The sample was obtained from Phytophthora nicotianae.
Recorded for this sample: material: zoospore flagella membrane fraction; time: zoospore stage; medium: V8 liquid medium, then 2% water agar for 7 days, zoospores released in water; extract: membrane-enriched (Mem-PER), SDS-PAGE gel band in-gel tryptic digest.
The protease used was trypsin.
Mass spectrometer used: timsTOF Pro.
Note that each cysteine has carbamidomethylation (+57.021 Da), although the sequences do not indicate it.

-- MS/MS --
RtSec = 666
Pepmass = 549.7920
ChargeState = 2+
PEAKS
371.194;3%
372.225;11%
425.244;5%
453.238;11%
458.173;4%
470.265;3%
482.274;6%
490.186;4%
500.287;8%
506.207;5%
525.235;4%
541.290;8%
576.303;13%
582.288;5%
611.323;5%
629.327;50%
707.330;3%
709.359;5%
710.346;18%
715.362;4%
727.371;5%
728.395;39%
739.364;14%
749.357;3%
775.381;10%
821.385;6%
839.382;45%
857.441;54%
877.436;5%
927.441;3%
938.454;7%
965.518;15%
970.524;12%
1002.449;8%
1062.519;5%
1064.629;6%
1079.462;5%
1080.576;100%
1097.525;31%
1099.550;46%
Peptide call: QLEVEQPAGK - 99%
Modified residues: none
Theoretical neutral mass: 1097.5717 Da
Error: -2.0 ppm
Bond coverage: 6 of 9
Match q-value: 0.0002
Annotation: {"y4": 372.225, "y5": 500.287, "y6": 629.327, "y7": 728.395, "y8": 857.441, "y9": 970.524, "b3": 371.194, "b4": 470.265, "b6": 727.371, "y6-H2O": 611.323, "b4-NH3": 453.238, "b6-H2O": 709.359, "b6-NH3": 710.346, "b8-H2O": 877.436}